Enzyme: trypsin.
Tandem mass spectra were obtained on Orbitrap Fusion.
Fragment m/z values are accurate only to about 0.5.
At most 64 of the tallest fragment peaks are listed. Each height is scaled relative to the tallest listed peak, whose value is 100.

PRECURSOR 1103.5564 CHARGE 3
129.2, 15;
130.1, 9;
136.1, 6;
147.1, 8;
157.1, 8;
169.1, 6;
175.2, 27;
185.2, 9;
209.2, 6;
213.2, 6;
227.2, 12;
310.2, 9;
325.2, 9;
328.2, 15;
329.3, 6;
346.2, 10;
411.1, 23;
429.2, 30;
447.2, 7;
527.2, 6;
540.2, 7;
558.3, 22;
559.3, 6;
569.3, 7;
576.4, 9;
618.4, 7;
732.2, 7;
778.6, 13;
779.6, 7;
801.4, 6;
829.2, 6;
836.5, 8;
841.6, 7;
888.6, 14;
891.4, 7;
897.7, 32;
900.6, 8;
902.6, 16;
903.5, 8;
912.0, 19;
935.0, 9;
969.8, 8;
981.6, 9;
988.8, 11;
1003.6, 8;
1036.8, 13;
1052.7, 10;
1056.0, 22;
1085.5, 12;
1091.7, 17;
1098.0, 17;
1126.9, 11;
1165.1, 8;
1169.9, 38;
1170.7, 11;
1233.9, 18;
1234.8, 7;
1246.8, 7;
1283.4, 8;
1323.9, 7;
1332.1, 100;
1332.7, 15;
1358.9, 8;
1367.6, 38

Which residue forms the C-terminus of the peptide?
Arginine (R).

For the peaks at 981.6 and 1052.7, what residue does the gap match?
Here the gap is 71.1, a match for alanine (A) with its residue mass of 71.0.

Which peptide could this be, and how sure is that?
(+42.01)-TTTTEAPVKHEYDRIPYLVAYQNNSTVR - 0.99

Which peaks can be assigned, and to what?
136.1 [imm. Y], 157.1 [y1-H2O], 175.2 [y1], 227.2 [b2-H2O], 328.2 [b3-H2O], 346.2 [b3], 429.2 [b4-H2O], 447.2 [b4], 576.4 [y5 or b5], 801.4 [y7-NH3], 836.5 [b14 2+], 888.6 [y15-H2O 2+ or y22 3+], 897.7 [y15 2+], 912.0 [y23 3+ or b23 3+], 981.6 [y8], 988.8 [y25 3+], 1036.8 [y17 2+], 1052.7 [y9], 1056.0 [y27 3+], 1169.9 [y19 2+], 1233.9 [y20 2+], 1283.4 [y21 2+], 1332.1 [y22 2+], 1367.6 [y23 2+ or b23 2+]

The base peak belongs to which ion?
At m/z 1332.1: y22 2+, corresponding to the last 22 residues (PVKHEYDRIPYLVAYQNNSTVR), charge 2+.

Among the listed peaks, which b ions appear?
b3, b4 and b14.

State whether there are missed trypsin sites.
Yes; the enzyme missed 2, after K9 and R14.